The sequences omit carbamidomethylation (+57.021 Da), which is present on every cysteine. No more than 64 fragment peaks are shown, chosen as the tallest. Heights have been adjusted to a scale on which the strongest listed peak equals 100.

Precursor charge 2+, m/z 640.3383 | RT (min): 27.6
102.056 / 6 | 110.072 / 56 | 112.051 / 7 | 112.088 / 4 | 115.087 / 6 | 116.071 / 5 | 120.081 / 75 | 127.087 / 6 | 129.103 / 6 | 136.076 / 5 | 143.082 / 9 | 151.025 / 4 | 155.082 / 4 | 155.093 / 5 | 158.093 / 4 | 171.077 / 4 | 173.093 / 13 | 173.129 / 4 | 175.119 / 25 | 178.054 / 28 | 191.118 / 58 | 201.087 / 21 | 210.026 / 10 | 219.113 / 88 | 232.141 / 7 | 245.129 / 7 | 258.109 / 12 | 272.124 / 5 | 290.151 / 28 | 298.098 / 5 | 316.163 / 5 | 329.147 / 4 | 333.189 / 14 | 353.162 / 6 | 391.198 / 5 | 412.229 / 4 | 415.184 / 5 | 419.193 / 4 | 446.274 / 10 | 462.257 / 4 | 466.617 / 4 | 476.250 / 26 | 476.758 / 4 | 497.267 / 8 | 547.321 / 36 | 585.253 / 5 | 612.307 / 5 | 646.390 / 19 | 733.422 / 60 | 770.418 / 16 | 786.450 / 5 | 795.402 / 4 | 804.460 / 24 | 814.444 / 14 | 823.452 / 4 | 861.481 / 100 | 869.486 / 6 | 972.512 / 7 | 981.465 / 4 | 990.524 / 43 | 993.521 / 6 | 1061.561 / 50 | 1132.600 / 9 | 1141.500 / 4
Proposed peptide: FAAEGASVTITGR
Match confidence: 0.99
PTMs: none
Formula: C55H90N16O19
Calculated monoisotopic mass: 1278.6568 Da
Error: +4.1 ppm
Explained intensity: 73%
Bonds covered: 12 of 12
Species: Candidatus Nitrospira
Observed mass: 1278.662 Da
Peak identities:
Imm-E: 102.056
Imm-R-NH3: 112.088
internal-AA-CO: 115.087
Imm-F: 120.081
internal-AA: 143.082
y1-NH3: 158.093
internal-AE-CO: 173.093
y1: 175.119
a2: 191.118
internal-AE: 201.087
b2: 219.113
y2: 232.141
internal-AEG: 258.109
internal-AAE: 272.124
b3: 290.151
y3-NH3: 316.163
internal-AAEG: 329.147
y3: 333.189
a4: 391.198
b4: 419.193
y4: 446.274
y5: 547.321
y6: 646.390
y7: 733.422
y8-H2O: 786.450
y8: 804.460
y9: 861.481
y10-H2O: 972.512
y10: 990.524
y11: 1061.561
y12: 1132.600

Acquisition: The sample material stems from Candidatus Nitrospira inopinata. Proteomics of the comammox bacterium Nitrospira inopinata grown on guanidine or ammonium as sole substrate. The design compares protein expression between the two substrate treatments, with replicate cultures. The proteins were cleaved with trypsin. These are HCD spectra acquired on Q Exactive HF.